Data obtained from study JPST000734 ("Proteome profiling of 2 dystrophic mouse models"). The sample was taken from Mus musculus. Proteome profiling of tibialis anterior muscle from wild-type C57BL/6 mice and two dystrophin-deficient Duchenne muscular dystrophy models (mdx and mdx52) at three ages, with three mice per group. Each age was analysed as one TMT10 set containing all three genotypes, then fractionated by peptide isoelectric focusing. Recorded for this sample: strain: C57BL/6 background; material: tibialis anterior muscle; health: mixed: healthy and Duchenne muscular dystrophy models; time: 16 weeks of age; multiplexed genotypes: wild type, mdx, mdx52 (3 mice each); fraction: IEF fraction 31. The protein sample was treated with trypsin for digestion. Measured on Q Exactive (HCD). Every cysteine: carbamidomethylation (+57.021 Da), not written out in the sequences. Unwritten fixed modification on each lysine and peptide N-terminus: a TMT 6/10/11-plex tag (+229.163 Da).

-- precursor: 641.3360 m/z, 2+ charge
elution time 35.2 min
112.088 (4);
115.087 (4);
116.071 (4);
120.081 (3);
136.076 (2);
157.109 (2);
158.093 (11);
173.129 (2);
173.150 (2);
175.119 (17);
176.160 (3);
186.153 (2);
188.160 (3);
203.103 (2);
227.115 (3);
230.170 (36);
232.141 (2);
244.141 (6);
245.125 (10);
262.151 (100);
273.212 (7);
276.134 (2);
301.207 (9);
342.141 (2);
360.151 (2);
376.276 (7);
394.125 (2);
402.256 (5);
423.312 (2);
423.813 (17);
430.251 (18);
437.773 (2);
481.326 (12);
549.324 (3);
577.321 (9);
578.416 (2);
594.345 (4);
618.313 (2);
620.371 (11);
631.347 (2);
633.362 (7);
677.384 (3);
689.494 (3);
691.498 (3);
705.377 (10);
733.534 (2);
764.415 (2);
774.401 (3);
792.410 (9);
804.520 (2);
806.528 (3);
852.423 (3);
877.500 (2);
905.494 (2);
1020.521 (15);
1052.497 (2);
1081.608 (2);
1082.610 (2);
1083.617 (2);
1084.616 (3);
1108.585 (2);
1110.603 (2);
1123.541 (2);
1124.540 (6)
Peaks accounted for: y1 = 175.12, y2 = 262.15, y7 = 852.42, b1 = 301.21, b2 = 430.25, b3 = 577.32, b4 = 705.38, b5 = 792.41, b6 = 905.49, b7 = 1020.52, y1-H2O = 157.11, y1-NH3 = 158.09, y2-H2O = 244.14, y2-NH3 = 245.13, y3-NH3 = 360.15, b5-H2O = 774.40, a1 = 273.21, a2 = 402.26, a3 = 549.32, a4 = 677.38, a5 = 764.42, a6 = 877.50, int. FQ = 276.13, Imm-R-NH3 = 112.09, Imm-F = 120.08, whole tag = 230.17
First choice: AEFQSLDSR
Reliability: 99%
Modifications: only the fixed ones | Molecular formula: C52[13C]4H89N14[15N]O19 | Precursor error: +0.8 ppm | Explained intensity: 69% | Cleavages seen: 8 of 8 | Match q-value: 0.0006 | Neutral mass: 1280.657 Da